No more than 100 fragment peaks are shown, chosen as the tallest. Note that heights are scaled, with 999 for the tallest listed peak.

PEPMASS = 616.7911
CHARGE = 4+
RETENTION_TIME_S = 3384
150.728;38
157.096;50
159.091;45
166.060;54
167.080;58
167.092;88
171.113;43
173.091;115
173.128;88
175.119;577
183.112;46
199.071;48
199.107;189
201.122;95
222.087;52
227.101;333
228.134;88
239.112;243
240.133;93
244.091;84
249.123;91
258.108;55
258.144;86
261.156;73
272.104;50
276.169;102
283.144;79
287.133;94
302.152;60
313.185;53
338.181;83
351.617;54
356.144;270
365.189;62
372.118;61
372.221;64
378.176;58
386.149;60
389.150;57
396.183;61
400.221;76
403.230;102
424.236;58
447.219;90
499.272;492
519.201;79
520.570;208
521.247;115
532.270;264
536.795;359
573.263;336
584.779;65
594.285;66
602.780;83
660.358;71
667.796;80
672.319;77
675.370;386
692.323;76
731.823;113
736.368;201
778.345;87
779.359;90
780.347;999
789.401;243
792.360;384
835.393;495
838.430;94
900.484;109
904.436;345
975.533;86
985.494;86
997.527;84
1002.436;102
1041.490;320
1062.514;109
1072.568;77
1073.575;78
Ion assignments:
ion	m/z
y1 +R	175.119
y3 +LD	403.230
y4 +E	532.270
y5 +K	660.358
y6 +E	789.401
y7 +D	904.436
y7+++	302.152
y8 +H	1041.490
y8++	521.247
y9++ +Y	602.780
y11++ +EE	731.823
y12++ +P	780.347
y12+++	520.570
b2 +FK	276.169
b7	792.360
b9-NH3	985.494
internal EAG	258.108
internal PEE	356.144
internal QME	389.150
Call: FKQMEAGLPEEYHDEKELDR
Est. probability: 99%
Modifications: none
Bonds covered: 12 of 19
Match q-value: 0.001
Order not shown by the fragments: F1-K2, Q3-G7, L18-D19

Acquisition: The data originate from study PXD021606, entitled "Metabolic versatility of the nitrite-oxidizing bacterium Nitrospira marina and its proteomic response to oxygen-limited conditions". Source species: Nitrospira marina Nb-295. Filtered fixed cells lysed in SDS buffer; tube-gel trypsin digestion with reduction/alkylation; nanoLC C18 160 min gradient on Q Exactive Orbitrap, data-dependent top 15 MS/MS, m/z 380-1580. Conditions of this sample: strain: Nb-295; material: cells. Digestion protease: trypsin. The instrument used was Q Exactive.